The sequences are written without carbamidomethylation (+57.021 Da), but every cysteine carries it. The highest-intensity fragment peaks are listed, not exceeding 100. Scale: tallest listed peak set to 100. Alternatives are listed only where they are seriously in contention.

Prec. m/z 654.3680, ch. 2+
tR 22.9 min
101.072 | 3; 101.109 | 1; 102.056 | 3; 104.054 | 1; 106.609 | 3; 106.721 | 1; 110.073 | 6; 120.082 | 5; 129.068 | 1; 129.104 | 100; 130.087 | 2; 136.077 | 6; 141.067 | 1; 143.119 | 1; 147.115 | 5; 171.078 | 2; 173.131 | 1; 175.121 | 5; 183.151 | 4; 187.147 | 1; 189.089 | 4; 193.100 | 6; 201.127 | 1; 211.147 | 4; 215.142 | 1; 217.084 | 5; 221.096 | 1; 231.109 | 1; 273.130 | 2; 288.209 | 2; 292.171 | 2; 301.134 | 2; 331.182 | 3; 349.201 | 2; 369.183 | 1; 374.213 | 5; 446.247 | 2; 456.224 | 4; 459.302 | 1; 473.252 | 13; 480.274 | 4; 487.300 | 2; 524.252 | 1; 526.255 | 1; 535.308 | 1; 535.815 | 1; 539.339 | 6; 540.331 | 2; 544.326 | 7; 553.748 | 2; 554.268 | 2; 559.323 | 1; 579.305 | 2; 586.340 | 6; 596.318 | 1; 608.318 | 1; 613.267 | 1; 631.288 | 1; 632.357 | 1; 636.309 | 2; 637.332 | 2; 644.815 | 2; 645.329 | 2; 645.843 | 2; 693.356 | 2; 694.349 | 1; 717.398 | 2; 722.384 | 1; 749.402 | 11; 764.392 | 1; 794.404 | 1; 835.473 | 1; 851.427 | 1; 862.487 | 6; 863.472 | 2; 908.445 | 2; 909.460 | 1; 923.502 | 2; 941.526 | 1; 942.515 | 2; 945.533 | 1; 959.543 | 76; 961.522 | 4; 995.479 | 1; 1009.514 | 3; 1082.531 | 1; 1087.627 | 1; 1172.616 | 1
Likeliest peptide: GYKPLYIPSNR
Reliability: near certain
Elemental formula: C61H94N16O16
Monoisotopic mass: 1306.7034 Da
Mass error: +13.8 ppm
Cleavages seen: 7 of 10
Protein match: Glucosidase 2 subunit beta (PRKCSH, P14314)
Measured neutral mass: 1306.721 Da
Order taken from the database: G1-Y2, P8-N10
Fragment matches: 175.12 [y1], 473.25 [y4], 586.34 [y5], 749.40 [y6], 862.49 [y7], 959.54 [y8], 480.27 [y8^2+], 1087.63 [y9], 544.33 [y9^2+], 221.10 [b2], 446.25 [b4], 559.32 [b5], 722.38 [b6], 835.47 [b7], 456.22 [y4-17], 941.53 [y8-18], 942.52 [y8-17], 535.31 [y9-18^2+], 535.82 [y9-17^2+], 331.18 [b3-18], 193.10 [a2], 645.84 [precursor-17^2+], 183.15 [internal-PL-28], 211.15 [internal-PL], 292.17 [internal-YK], 374.21 [internal-PLY], 487.30 [internal-PLYI], 101.11 [immonium K], 136.08 [immonium Y]

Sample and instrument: Biological source: Homo sapiens. Sample details: strain: HK-2; material: cells. Protease: trypsin. Instrument = Q Exactive; fragmentation = HCD.